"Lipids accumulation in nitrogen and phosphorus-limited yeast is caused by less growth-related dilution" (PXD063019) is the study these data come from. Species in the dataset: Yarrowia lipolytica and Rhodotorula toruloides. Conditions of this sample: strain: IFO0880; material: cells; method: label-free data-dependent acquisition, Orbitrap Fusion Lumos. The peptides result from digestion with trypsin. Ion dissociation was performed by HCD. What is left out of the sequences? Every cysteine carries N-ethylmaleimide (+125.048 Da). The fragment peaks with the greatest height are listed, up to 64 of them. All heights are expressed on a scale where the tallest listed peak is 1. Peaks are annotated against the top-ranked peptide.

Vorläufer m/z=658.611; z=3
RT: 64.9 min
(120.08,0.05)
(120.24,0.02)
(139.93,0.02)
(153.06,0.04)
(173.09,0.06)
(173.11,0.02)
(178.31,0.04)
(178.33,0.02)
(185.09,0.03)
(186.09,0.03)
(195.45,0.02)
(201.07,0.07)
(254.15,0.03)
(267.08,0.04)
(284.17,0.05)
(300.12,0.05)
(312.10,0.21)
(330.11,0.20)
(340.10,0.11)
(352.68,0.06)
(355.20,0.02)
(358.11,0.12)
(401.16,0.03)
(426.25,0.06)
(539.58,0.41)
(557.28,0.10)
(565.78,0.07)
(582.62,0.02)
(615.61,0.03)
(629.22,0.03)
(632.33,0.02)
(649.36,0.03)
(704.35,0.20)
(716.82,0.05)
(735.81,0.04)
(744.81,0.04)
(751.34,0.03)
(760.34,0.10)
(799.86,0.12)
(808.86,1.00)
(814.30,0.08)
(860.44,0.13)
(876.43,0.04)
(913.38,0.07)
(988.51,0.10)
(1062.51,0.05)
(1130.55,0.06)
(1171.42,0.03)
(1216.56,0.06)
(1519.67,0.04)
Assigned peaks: 808.86 (y15++) | 539.58 (y15+++) | 330.11 (a2+) | 704.35 (y6+) | 860.44 (y8+) | 799.86 (y15-H2O++) | 358.11 (b2+) | 340.10 (b2-H2O+) | 760.34 (y14++) | 557.28 (y5+) | 988.51 (y10+) | 426.25 (y4+) | 352.68 (y6++) | 1216.56 (y11+) | 284.17 (y2+) | 300.12 (internal PSD) | 120.08 (Imm-F) | 716.82 (y13++) | 1519.67 (y14+) | 629.22 (internal PSDTC) | 751.34 (y14-H2O++) | 185.09 (internal PS) | 401.16 (internal PSDT) | 186.09 (internal GAG) | 355.20 (y3+)
Candidate peptides:
  ECPSDTCGAGVFMAAHK, 0.99
Elemental formula: C83H124N22O28S3
Theoretical neutral mass: 1972.8118 Da
Share of listed intensity explained: 73%
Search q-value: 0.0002
Neutral mass: 1972.811 Da